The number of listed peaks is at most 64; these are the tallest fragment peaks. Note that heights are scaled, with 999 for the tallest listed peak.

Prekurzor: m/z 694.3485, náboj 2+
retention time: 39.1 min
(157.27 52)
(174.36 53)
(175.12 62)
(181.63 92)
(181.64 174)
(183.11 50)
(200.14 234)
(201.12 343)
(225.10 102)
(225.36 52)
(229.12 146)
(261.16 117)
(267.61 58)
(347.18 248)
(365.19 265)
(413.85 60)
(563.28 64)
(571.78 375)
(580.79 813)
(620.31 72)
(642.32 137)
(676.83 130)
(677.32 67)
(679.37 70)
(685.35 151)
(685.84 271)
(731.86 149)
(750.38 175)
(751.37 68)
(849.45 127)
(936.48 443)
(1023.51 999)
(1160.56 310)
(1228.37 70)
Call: NLHSSVAEVFER (confidence 99%)
Formula: C60H94N18O20 | Theoretical neutral mass: 1386.6892 Da | Intensity explained: 78% | Bond coverage: 6 of 11 | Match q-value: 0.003 | From protein: Carboxypeptidase S (CPS1, P27614) | Species: Saccharomyces cerevisiae | Measured neutral mass: 1386.682 Da | Termini: one end was not made by the enzyme
Interpreted peaks:
175.12: y1
200.14: a2
201.12: internal-EV-CO
225.10: internal-HS
229.12: internal-EV
347.18: b3-H2O
365.19: b3
571.78: y10-H2O++
580.79: y10++
620.31: b6-H2O
685.35: p-H2O++
685.84: p-NH3++
750.38: y6
849.45: y7
936.48: y8
1023.51: y9
1160.56: y10

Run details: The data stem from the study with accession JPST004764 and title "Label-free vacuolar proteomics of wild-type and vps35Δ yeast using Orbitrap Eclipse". Species sampled: Saccharomyces cerevisiae. Conditions of this sample: strain: BY4741; material: isolated vacuoles; genotype: vps35 deletion; time: stationary phase. The protease here was trypsin. Mass spectrometer Orbitrap Eclipse, fragmentation HCD.